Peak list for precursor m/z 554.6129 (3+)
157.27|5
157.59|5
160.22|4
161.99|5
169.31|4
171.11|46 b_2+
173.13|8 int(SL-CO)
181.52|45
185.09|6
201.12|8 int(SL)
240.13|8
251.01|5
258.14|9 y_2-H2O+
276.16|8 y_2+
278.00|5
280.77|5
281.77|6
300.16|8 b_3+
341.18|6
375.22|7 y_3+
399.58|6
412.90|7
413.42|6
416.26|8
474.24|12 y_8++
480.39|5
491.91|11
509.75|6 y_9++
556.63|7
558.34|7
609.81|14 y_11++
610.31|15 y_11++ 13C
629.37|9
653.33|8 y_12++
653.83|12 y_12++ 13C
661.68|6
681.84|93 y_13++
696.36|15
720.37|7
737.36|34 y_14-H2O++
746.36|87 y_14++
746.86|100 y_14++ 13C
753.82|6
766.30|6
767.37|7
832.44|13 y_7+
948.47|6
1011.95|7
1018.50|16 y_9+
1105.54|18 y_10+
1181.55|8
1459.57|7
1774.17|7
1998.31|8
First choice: GLEGSLSADEAKEVEK, very strong
Modified residues: none; Share of listed intensity explained: 66%; Backbone bonds with an ion: 10 of 15; Protein: Uncharacterized protein (CHLRE_07g338050v5, A8JCE9); Position in protein: 290-305; Neutral mass: 1660.817 Da

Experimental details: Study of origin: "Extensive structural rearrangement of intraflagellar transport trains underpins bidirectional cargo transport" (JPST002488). Taxon: Chlamydomonas reinhardtii. The sample: strain: CC-4422 (dhc1b-3, mt+); genotype: dhc1b-3 temperature-sensitive dynein-2 heavy chain mutant; material: cilia; treatment: 34 °C for 10 hours, in situ DSSO cross-linking; medium: Tris-acetate-phosphate (TAP); extract: DSSO cross-linked peptides, size exclusion chromatography fraction; fraction: SEC C4. Proteolytic enzyme: trypsin. Instrument | Orbitrap Eclipse.